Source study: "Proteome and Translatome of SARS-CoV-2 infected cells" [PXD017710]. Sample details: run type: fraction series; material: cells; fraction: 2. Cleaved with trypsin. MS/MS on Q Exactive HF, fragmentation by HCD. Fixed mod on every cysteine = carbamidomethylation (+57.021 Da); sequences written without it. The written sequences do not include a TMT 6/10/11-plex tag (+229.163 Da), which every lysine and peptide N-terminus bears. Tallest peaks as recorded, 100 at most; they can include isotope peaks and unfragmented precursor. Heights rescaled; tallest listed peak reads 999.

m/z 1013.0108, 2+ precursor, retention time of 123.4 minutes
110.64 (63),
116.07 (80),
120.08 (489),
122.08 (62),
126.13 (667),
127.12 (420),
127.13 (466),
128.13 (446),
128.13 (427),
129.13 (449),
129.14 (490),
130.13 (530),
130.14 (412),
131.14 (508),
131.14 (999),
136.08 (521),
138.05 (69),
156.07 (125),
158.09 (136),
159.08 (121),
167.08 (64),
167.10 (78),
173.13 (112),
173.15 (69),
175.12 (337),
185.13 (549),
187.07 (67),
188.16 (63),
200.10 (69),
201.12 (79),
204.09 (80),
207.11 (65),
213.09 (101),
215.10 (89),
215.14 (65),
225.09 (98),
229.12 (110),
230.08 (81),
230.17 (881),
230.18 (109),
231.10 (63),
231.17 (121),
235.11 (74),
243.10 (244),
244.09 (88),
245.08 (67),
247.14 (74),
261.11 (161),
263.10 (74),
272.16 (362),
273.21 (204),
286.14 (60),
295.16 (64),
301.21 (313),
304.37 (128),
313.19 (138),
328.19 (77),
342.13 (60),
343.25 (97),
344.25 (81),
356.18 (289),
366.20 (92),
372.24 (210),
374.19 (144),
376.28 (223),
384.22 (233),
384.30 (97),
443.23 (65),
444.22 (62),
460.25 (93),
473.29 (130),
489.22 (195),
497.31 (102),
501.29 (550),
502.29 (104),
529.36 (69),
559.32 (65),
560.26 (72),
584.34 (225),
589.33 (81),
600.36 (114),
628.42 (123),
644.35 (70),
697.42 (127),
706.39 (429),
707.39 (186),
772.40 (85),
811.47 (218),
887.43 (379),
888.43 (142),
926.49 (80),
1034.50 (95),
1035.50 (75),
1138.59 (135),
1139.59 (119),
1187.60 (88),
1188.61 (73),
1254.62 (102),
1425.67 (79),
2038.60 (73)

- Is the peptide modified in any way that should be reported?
  Modifications to report: none.

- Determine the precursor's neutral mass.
  2024.007 Da, calculated as (m/z − 1.00728) × 2.

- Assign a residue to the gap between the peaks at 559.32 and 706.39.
  Gap of 147.07 observed, consistent with residue mass 147.07 for phenylalanine (F).

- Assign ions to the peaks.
  120.08  immonium F
126.13  reporter ion
127.12  reporter ion
127.13  reporter ion
128.13  reporter ion
128.13  reporter ion
129.13  reporter ion
129.14  reporter ion
130.13  reporter ion
130.14  reporter ion
131.14  reporter ion
131.14  reporter ion
158.09  y1-NH3
175.12  y1
230.17  tag ion
231.17  tag ion+i
273.21  a1
286.14  EVG internal
301.21  b1
344.25  a2
372.24  b2
443.23  y4-NH3
460.25  y4
473.29  a3
501.29  b3
502.29  b3+i
559.32  y5
600.36  b4
706.39  y6
707.39  y6+i
772.40  b6
887.43  b7
888.43  b7+i
1034.50  b8
1035.50  b8+i
1138.59  y10
1139.59  y10+i
1425.67  y13

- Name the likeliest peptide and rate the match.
  1. AAEVGDDFLGDFVVGER 99%

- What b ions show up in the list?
  b1, b2, b3, b4, b6, b7 and b8.

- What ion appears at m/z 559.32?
  The ion y5 gives the peak at m/z 559.32; it corresponds to the last 5 residues (VVGER), charge 1+.